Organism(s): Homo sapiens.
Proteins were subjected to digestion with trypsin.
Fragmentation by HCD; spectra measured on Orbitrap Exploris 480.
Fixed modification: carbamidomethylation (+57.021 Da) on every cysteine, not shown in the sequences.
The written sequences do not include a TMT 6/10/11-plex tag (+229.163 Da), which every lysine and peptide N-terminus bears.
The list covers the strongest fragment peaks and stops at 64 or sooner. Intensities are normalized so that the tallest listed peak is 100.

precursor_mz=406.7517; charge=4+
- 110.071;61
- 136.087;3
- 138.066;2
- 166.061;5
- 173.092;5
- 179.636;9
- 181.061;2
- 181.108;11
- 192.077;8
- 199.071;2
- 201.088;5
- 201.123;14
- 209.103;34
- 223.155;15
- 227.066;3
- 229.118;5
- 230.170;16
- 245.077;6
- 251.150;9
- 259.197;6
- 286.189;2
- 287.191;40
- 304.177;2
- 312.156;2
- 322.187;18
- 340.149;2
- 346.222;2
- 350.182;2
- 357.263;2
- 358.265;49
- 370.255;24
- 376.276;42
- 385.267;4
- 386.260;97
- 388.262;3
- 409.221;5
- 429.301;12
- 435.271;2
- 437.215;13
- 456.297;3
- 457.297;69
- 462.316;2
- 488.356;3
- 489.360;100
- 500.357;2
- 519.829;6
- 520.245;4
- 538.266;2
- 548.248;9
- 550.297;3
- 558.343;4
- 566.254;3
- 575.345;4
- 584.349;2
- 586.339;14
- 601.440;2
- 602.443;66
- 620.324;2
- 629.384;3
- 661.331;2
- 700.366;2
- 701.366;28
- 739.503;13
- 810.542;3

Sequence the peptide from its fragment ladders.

The 4+ precursor at m/z 406.7517 corresponds to a neutral mass of 1622.978 Da.

The y series goes from the C-terminus, and its starting value is water plus a proton (19.018):
y1 376.276: +357.258 = K(+229.16)
y2 489.360: +113.084 = L/I
y3 602.443: +113.083 = L/I
y4 739.503: +137.060 = H
y5 810.542: +71.039 = A
Last y -> MH+ (whole peptide): 813.44 = an unread stretch

b ladder from the N-terminus, baseline proton = 1.007:
b1 287.191: +286.184 = G with the terminal +229.16
b2 386.260: +99.069 = V
b3 457.297: +71.037 = A
b4 586.339: +129.042 = E
b5 701.366: +115.027 = D

Between the cleavages of b 701.366 and y 810.542, by the precursor mass: 113.08 = L/I

Result: GVAEDIAHILK, 1622.976 Da (calculated). Telling L from I takes more than these masses.

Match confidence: confident
Labelled peaks:
ion	m/z
imm. H	110.071
int AE-CO	173.092
int AH-CO	181.108
int AE	201.088
int DI-CO	201.123
int AH	209.103
int HI-CO	223.155
int ED-H2O	227.066
int DI	229.118
intact tag	230.170
int ED	245.077
int HI	251.150
a1	259.197
b1	287.191
int IAH	322.187
a2	358.265
y4^2+	370.255
y1	376.276
b2	386.260
a3	429.301
int IAHI	435.271
int DIAH	437.215
b3	457.297
y6^2+	462.316
y2	489.360
y7^2+	519.829
a4	558.343
y8-H2O^2+	575.345
y8^2+	584.349
b4	586.339
y3	602.443
b5	701.366
y4	739.503
y5	810.542